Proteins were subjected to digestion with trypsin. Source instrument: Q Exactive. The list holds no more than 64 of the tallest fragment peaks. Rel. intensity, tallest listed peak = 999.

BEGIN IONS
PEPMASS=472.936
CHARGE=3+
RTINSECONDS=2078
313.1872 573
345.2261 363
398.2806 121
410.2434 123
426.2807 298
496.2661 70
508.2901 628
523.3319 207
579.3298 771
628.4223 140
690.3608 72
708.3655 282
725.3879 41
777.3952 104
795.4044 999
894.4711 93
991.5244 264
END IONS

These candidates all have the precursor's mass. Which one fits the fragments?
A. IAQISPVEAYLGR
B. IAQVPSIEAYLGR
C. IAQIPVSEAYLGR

Option C: IAQIPVSEAYLGR. The matched b and y ions number 7 for A, 5 for B and 9 for C.

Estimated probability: 99%
Explained peaks:
795.40 → y7
579.33 → y5
508.29 → y4
313.19 → b3
345.23 → y3
708.37 → y6
991.52 → y9
410.24 → internal AQIP
777.40 → y7-H2O
894.47 → y8
690.36 → y6-H2O
496.27 → y9²⁺